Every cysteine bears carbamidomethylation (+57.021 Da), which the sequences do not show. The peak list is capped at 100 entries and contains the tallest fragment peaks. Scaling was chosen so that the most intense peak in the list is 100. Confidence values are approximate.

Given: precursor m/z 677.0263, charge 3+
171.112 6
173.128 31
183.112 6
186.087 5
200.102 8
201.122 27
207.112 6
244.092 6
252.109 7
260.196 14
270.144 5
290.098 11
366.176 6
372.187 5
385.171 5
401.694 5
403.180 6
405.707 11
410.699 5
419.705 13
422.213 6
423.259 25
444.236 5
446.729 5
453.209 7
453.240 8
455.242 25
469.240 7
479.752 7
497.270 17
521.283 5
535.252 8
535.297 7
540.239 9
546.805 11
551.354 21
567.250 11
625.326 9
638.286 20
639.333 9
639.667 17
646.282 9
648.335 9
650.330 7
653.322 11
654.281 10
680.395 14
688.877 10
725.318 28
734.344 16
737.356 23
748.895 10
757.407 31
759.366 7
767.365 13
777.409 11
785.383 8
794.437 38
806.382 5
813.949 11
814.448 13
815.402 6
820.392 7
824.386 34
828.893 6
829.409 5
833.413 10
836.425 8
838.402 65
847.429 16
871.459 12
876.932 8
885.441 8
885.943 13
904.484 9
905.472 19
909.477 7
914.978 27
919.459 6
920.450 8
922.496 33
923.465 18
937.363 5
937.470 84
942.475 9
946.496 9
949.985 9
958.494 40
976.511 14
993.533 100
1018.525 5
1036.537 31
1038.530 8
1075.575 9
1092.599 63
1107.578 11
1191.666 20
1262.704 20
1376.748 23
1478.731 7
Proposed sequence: LSSDLHNAVVAQNEKYIK (confidence 99%)
Formula: C89H145N25O29
Calculated mass: 2028.0640 Da
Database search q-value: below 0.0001
Observed mass: 2028.057 Da
Order not fixed by the main ion series: I17-K18
Ions assigned: 993.533 [y8+] | 937.470 [b9+] | 838.402 [b8+] | 1092.599 [y9+] | 958.494 [y17++] | 794.437 [y6+] | 922.496 [y7+] | 1036.537 [b10+] | 757.407 [y13++] | 173.128 [a2+] | 201.122 [b2+] | 914.978 [y16++] | 423.259 [y3+] | 1376.748 [y12+] | 551.354 [y4+] | 1191.666 [y10+] | 1262.704 [y11+] | 905.472 [y7-NH3+] | 639.667 [y17+++ iso1] | 497.270 [y8++] | 680.395 [y5+] | 260.196 [y2+] | 976.511 [y8-NH3+] | 814.448 [y14++ iso1] | 885.943 [b16++ iso1] | 767.365 [b7+] | 419.705 [b8++] | 871.459 [y15++] | 653.322 [b6+] | 777.409 [y6-NH3+] | 1107.578 [b11+] | 813.949 [y14++] | 546.805 [y9++] | 290.098 [internal SSD] | 688.877 [y12++] | 748.895 [y13-NH3++] | 625.326 [a6+] | 949.985 [y17-NH3++] | 904.484 [y7-H2O+] | 639.333 [y17+++] | 1075.575 [y9-NH3+] | 200.102 [internal AQ] | 920.450 [b9-NH3+] | 885.441 [b16++] | 876.932 [b16-NH3++] | 535.252 [internal NEKY] | 453.240 [y7-NH3++] | 820.392 [b8-H2O+] | 909.477 [a9+] | 453.209 [internal SDLH] | 252.109 [internal HN] | 469.240 [b9++] | 244.092 [internal NE] | 171.112 [internal AV] | 919.459 [b9-H2O+] | 183.112 [b2-H2O+] | 403.180 [b4+] | 366.176 [internal DLH] | 422.213 [internal HNAV] | 410.699 [b8-H2O++] | 1018.525 [b10-H2O+] | 372.187 [internal NEK] | 270.144 [b3-H2O+] | 186.087 [internal NA] | 385.171 [b4-H2O+]

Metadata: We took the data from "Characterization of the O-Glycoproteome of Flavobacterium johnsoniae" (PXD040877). The sample was obtained from Flavobacterium johnsoniae UW101. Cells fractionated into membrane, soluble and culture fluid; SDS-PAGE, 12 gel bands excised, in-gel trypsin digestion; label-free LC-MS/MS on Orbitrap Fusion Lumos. Sample details: strain: UW101; extract: SDS-PAGE gel bands, trypsin digest. Proteins were digested with trypsin. Instrument for these spectra: Orbitrap Fusion Lumos.